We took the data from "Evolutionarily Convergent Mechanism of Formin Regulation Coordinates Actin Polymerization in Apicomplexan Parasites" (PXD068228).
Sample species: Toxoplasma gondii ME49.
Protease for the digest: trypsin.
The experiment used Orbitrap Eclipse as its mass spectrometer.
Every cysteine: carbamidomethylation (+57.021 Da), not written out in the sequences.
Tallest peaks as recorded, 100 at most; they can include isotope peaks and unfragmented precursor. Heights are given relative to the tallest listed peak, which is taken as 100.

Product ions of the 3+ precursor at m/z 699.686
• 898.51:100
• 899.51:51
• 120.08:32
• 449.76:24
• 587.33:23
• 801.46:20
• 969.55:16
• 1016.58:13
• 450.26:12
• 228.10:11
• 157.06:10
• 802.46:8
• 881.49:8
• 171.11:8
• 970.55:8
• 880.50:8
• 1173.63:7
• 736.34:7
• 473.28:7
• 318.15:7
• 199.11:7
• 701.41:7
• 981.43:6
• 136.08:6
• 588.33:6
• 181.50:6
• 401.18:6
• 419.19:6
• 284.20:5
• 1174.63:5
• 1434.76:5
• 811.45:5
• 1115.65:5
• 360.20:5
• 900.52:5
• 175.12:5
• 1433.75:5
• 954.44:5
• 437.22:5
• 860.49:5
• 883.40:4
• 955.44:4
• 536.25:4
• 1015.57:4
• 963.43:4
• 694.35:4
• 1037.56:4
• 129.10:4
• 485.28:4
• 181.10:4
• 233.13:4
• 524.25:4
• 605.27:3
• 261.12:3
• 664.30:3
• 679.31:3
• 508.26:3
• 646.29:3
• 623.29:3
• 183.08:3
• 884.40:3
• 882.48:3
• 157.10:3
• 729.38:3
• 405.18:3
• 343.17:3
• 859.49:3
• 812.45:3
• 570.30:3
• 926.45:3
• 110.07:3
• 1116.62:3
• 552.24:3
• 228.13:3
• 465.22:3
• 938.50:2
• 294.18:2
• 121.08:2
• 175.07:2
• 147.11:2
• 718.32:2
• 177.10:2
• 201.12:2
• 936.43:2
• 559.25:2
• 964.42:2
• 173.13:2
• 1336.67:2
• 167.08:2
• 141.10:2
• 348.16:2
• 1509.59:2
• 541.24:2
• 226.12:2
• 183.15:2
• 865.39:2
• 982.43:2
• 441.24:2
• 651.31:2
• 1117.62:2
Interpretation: SSAPSFSPYGFAPTINLNAR
Assignment confidence: near certain
Molecular formula: C95H141N25O29 | Protein: Replication factor C subunit 1 (TGME49_235170, S8GEA3) | Position in protein: 652-671 | Taxon: Toxoplasma gondii | Precursor neutral mass: 2096.036 Da | Order not shown by the fragments: A3-S7, P8-Y9, T14-I15, N18-A19
Fragment assignments:
y8	898.51
y8 13C	899.51
Imm-F	120.08
y8(2+)	449.76
y5	587.33
y7	801.46
y9	969.55
y8(2+) 13C	450.26
b3-H2O	228.10
b2-H2O	157.06
y7 13C	802.46
y8-NH3	881.49
int PT-CO	171.11
y9 13C	970.55
y8-H2O	880.50
y11	1173.63
y4	473.28
int PYG	318.15
int PT	199.11
b10	981.43
Imm-Y	136.08
y5 13C	588.33
int PSFS	419.19
y11 13C	1174.63
y13 13C	1434.76
y3	360.20
y8 13C2	900.52
y1	175.12
y13	1433.75
int PYGFA	536.25
b10-H2O	963.43
y9(2+)	485.28
int PT-H2O	181.10
int PY-CO	233.13
int PY	261.12
b7	664.30
int PSFSPY	679.31
b7-H2O	646.29
int SPYG	405.18
y3-NH3	343.17
y5-NH3	570.30
y10	1116.62
int IN	228.13
int PYGF	465.22
Imm-F 13C	121.08
b2	175.07
b6-H2O	559.25
int SPY	348.16
y8-NH3(2+)	441.24
y10 13C	1117.62